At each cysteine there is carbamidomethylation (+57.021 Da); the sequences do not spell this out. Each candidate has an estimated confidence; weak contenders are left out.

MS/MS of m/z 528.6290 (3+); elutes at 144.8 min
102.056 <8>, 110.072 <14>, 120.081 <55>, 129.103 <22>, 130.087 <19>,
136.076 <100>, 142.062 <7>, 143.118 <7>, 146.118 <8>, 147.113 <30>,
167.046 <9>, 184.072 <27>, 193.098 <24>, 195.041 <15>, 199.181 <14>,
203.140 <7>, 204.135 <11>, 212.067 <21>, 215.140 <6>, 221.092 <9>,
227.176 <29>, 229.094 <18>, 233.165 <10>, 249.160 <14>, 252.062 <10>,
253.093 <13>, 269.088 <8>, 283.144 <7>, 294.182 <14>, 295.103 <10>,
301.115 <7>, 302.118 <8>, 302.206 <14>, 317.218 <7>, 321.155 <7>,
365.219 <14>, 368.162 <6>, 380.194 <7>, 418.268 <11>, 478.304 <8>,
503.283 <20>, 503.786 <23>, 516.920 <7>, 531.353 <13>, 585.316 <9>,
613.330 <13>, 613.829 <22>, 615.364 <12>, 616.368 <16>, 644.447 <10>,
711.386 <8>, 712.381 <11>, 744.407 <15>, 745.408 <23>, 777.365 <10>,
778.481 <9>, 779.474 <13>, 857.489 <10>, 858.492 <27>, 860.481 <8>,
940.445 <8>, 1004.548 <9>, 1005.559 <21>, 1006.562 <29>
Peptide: KDFVSEAYLITLGK
Reliability: toss-up
Also possible: KDFVSEAYLLTLGK, toss-up
I/L variants: identical fragment masses.
Assigned peaks (best match):
immonium Y 136.076
immonium F 120.081
y1 147.113
y1-H2O 129.103
y1-NH3 130.087
y5 531.353
y2 204.135
y4 418.268
immonium E 102.056
b8 940.445
y3 317.218
b7-H2O(2+) 380.194
Likely also present: NNGAGYFLEHLAFK, 3+, precursor 527.60. Ions: b2 229.094, y2 294.182, y3 365.219, y4 478.304, y5 615.364, y6 744.407, y7 857.489

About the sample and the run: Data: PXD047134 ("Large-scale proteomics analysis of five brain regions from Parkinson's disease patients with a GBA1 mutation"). This sample is of Homo sapiens origin. The sample: material: brain tissue; clinical group: idiopathic Parkinson's disease. The protein sample was treated with trypsin for digestion. The measurements used Q Exactive HF as the mass spectrometer and HCD for fragmentation.